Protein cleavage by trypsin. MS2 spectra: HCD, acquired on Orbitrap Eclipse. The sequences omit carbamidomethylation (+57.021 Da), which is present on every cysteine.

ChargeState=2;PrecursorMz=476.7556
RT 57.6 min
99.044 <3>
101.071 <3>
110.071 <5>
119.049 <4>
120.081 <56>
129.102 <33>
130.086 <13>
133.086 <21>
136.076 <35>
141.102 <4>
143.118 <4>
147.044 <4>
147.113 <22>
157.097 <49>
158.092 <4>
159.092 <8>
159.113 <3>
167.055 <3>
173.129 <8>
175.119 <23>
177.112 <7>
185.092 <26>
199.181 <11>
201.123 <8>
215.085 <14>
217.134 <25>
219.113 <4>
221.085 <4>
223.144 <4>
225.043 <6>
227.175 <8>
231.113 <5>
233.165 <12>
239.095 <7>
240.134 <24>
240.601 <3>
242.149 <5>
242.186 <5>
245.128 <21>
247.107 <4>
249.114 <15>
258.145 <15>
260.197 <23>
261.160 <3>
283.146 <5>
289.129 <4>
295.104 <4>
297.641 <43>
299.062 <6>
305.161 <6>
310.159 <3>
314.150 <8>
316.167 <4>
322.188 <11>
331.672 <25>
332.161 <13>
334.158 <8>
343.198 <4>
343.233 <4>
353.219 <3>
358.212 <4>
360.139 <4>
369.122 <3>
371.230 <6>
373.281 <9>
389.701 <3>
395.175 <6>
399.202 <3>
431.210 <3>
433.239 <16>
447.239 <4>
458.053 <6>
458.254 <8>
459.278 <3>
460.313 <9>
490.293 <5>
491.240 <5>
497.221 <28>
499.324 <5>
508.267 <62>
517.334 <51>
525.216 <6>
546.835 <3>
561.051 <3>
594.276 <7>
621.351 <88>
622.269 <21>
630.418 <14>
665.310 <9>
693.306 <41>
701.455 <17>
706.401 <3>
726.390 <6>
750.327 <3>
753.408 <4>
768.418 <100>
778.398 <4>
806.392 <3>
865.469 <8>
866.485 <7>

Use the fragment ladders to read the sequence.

The precursor has m/z 476.7556 and charge 2+, which gives a neutral mass of 951.497 Da.

y-ion series, C-terminus onward, starting at 19.018 (water plus a proton):
y1 175.119: +156.101 = R
y2 322.188: +147.069 = F
y3 508.267: +186.079 = W
y4 621.351: +113.084 = L/I
y5 768.418: +147.067 = F
y6 865.469: +97.051 = P
End of the y ladder to MH+: 87.03 = S

b series | from N-terminus | start H+ (1.007):
b2 185.092: +184.085 = a gap consistent with P + S
b3 332.161: +147.069 = F
b 778.398: +446.237 = a stretch of undetermined residues
From the last b ion up to MH+ less water: 156.10 = R

The sequence assigned to this spectrum is SPFLWFR, and its computed mass is 951.497 Da. Caveat: nothing in these steps tells L from I.

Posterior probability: 0.99
Peaks accounted for:
768.418	y5
621.351	y4
508.267	y3
120.081	F immonium
157.097	a2
185.092	b2
175.119	y1
433.239	y6++
332.161	b3
322.188	y2
159.092	W immonium
314.150	b3-H2O
865.469	y6
305.161	y2-NH3
491.240	y3-NH3
778.398	b6
158.092	y1-NH3
358.212	int. PFL
447.239	int. FLW